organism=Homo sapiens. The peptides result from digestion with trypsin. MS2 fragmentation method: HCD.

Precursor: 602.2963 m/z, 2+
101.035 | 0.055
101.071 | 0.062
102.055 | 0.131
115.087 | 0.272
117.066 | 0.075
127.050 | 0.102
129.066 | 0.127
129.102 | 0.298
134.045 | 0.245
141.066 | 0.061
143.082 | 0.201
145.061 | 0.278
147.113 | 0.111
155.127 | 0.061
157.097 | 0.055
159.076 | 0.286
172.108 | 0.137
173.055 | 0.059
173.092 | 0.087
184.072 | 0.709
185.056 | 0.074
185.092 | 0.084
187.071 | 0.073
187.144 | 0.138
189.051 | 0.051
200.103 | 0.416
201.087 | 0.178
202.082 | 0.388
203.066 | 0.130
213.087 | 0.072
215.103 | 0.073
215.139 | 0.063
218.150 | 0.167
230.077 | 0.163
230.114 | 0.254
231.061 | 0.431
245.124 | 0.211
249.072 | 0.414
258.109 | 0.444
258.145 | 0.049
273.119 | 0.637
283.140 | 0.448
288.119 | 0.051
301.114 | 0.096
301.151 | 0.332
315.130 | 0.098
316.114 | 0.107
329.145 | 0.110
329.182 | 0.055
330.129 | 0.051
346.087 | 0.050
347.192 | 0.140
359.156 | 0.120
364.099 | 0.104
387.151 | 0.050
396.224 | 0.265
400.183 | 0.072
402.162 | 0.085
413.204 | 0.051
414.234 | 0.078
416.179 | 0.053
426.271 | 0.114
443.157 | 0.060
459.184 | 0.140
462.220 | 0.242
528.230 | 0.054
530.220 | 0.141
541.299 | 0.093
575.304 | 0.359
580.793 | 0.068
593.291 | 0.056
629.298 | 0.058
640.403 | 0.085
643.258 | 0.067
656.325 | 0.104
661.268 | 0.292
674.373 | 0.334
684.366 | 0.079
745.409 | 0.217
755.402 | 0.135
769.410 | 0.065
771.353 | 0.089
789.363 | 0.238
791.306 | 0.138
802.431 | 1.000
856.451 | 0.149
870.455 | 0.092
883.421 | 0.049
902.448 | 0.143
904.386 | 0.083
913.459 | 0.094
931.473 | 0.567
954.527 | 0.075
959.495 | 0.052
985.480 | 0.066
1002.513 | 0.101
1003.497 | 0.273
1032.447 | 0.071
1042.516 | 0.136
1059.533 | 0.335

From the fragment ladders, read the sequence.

For the precursor at m/z 602.2963 in charge state 2+, the neutral mass is 1202.578 Da.

Reading the y ions from the C-terminus, with water plus a proton (19.018) as the start:
y1 147.113: +128.095 = K
y2 218.150: +71.037 = A
y3 347.192: +129.042 = E
y4 462.220: +115.028 = D
y5 575.304: +113.084 = L/I
y6 674.373: +99.069 = V
y7 745.409: +71.036 = A
y8 802.431: +57.022 = G
y9 931.473: +129.042 = E
y10 1002.513: +71.040 = A
y11 1059.533: +57.020 = G
Between the last y ion and the whole peptide (MH+): 144.05 = a mass that would fit G + S

Reading the b ions from the N-terminus, with a proton (1.007) as the start:
b(n) 145.061: +144.054 = a mass that would fit G + S
b(n) 202.082: +57.021 = G
b(n) 273.119: +71.037 = A
b(n) 402.162: +129.043 = E
b(n) 459.184: +57.022 = G
b(n) 530.220: +71.036 = A

Sequence with mass gaps: [gap 144.054]GAEGAVLDEAK. Any L could be I.

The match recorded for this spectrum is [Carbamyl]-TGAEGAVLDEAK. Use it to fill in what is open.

The gap of 144.054 is [Carbamyl]-T, calculated 144.053.
Its calculated mass is 1202.578 Da, and the precursor gives 1202.578.

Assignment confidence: 99%
Marked peaks: 102.055 -> imm(E) | 117.066 -> a1 | 129.102 -> y1-H2O | 145.061 -> b1 | 147.113 -> y1 | 184.072 -> b2-H2O | 202.082 -> b2 | 218.150 -> y2 | 245.124 -> a3 | 258.109 -> internal GAE | 273.119 -> b3 | 315.130 -> internal GAEG | 316.114 -> internal DEA | 329.145 -> internal AEGA | 329.182 -> y3-H2O | 347.192 -> y3 | 402.162 -> b4 | 459.184 -> b5 | 462.220 -> y4 | 530.220 -> b6 | 575.304 -> y5 | 593.291 -> prec-H2O 2+ | 674.373 -> y6 | 745.409 -> y7 | 802.431 -> y8 | 913.459 -> y9-H2O | 931.473 -> y9 | 985.480 -> y10-NH3 | 1002.513 -> y10 | 1059.533 -> y11